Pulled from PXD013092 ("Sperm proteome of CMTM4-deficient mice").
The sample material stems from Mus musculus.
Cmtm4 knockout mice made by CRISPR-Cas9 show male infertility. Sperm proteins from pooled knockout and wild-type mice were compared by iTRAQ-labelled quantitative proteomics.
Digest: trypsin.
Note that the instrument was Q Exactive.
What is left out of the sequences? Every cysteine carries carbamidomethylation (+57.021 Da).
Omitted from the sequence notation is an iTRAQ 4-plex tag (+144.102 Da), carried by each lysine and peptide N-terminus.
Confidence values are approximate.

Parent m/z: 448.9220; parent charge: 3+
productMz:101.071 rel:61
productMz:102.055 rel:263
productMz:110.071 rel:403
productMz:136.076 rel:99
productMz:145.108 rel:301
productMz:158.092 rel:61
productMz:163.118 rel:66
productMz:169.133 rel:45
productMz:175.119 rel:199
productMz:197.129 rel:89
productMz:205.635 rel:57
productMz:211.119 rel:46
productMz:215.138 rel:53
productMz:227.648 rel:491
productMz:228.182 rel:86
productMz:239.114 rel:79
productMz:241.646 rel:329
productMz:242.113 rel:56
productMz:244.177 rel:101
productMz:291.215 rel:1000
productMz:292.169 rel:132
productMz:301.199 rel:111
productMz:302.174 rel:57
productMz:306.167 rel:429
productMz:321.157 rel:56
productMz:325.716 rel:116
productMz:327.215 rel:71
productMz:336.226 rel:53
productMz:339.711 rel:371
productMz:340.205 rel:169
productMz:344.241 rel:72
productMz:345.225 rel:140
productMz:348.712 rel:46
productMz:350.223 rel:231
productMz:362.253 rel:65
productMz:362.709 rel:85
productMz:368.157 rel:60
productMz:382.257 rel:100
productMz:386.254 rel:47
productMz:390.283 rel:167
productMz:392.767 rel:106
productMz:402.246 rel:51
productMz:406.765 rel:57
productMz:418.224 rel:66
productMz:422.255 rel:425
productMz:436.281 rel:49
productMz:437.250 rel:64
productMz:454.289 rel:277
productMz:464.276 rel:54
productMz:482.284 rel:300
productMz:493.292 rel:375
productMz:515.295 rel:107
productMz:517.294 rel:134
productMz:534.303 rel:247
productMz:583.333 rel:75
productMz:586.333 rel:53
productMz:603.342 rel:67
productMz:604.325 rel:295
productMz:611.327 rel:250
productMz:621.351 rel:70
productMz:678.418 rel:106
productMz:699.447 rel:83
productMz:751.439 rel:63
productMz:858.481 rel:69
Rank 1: VTHELQAMK
Match confidence: 0.99
Theoretical neutral mass: 1343.7475 Da
Error: -2.5 ppm
Cleavages seen: 8 of 8
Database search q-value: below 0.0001
Source protein: 26S proteasome regulatory subunit 6A (Psmc3, O88685)
Residues: 65-73
Species: Mus musculus
Stretches of unproven order: none
Interpreted peaks:
mz,ion
291.215,y1
422.255,y2
493.292,y3
621.351,y4
244.177,b1
345.225,b2
482.284,b3
241.646,b3^2
611.327,b4
306.167,b4^2
362.709,b5^2
603.342,y4-H2O
604.325,y4-NH3
327.215,b2-H2O
464.276,b3-H2O
418.224,b6-NH3^2
454.289,a3
583.333,a4
211.119,internal TH-CO
239.114,internal TH
368.157,internal THE
101.071,Imm-Q
102.055,Imm-E
110.071,Imm-H
145.108,tag ion